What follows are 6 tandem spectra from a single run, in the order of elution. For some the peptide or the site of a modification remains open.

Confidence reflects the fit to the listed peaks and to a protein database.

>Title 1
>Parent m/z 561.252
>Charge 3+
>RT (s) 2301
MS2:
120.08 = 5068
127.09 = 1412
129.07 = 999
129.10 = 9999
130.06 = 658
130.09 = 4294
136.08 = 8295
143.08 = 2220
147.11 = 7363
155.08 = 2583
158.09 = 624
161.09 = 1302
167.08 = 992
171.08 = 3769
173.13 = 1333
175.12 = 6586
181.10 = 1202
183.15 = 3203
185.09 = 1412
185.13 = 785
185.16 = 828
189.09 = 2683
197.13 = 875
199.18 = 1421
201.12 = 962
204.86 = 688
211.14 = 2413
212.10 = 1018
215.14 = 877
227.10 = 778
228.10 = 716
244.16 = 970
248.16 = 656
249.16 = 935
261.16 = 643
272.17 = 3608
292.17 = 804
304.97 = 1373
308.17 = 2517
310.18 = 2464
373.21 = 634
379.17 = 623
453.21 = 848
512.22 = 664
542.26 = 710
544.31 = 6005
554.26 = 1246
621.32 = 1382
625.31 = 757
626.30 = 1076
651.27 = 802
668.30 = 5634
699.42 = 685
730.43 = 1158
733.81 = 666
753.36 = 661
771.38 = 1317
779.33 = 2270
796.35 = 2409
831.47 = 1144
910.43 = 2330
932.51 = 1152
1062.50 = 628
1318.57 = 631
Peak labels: none made
Leading candidate: unknown

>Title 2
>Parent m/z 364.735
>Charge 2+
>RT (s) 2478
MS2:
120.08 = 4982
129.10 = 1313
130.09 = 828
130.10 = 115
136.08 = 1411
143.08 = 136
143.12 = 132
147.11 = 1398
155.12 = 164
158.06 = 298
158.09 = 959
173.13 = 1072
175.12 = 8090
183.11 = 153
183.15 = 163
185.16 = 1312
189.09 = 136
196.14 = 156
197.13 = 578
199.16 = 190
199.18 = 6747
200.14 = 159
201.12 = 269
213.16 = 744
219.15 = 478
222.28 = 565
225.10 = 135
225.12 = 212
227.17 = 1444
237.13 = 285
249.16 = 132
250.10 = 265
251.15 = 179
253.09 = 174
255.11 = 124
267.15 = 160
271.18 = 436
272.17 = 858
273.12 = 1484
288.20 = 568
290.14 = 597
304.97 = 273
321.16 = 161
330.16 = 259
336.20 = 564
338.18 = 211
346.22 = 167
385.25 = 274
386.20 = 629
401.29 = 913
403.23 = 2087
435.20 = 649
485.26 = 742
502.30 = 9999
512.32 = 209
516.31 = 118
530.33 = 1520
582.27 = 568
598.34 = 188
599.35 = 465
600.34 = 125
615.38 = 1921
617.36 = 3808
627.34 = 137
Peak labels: none made
Leading candidate: no peptide assigned

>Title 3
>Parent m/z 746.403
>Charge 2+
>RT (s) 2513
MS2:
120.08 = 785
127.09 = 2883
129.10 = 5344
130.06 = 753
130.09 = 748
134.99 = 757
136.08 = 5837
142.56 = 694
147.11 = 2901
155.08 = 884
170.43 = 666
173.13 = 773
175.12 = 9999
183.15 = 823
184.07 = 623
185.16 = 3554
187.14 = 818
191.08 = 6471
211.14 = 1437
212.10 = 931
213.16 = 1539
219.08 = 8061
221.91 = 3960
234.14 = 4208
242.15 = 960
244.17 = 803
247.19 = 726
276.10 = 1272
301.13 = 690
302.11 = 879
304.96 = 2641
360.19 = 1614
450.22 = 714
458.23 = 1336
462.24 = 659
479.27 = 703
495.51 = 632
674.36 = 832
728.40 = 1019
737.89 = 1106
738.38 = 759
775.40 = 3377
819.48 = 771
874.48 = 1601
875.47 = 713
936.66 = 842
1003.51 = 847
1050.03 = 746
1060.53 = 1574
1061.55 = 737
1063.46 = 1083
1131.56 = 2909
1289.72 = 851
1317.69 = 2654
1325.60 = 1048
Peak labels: none made
Leading candidate: unidentified

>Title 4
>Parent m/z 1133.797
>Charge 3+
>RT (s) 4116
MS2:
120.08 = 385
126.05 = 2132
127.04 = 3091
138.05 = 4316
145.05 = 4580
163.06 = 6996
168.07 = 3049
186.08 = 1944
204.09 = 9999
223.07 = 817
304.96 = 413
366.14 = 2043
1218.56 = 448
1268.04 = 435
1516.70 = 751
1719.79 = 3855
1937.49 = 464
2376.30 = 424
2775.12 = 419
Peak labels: none made
Leading candidate: unknown

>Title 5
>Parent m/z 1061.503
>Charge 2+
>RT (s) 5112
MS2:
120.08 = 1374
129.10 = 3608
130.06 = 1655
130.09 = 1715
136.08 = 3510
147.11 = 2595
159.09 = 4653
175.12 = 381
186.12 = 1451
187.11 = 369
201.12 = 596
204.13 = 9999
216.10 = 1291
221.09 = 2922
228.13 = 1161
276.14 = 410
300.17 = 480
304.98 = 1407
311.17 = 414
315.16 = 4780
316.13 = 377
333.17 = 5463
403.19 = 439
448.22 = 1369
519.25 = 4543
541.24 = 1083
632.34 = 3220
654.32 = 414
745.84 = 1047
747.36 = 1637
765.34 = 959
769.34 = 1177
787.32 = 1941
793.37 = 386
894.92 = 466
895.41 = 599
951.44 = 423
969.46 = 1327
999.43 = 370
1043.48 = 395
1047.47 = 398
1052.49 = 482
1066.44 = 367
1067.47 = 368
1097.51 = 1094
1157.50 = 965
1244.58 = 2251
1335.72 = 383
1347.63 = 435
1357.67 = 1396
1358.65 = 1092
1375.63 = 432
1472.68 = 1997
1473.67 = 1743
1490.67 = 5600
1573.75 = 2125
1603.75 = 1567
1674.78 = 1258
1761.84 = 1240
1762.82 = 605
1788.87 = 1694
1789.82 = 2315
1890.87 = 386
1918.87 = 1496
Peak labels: none made
Leading candidate: no peptide assigned

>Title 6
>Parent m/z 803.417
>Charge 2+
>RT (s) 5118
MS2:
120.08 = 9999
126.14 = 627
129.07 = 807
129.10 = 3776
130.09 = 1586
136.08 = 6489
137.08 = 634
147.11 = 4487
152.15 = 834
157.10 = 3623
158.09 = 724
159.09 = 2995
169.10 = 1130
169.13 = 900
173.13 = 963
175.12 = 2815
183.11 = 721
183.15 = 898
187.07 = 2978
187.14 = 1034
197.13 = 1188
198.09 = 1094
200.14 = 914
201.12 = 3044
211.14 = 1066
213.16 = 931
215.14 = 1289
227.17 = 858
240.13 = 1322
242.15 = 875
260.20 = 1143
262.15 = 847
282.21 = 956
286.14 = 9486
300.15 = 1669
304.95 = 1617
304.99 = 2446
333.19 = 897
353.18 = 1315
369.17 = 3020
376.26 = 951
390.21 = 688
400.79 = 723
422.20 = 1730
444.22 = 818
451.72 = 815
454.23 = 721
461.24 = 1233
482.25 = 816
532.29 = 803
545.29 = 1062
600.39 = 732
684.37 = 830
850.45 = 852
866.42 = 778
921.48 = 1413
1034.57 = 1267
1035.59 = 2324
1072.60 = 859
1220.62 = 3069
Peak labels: none made
Leading candidate: none found

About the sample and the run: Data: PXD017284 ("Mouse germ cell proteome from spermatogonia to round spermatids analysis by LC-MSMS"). Material from Mus musculus was analysed. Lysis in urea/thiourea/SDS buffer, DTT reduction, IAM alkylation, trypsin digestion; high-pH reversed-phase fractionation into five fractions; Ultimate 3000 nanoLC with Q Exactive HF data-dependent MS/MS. Experimental condition: material: male germ cells; fraction: fraction 3. The protein sample was treated with trypsin for digestion. Spectra were recorded on Q Exactive HF using HCD fragmentation.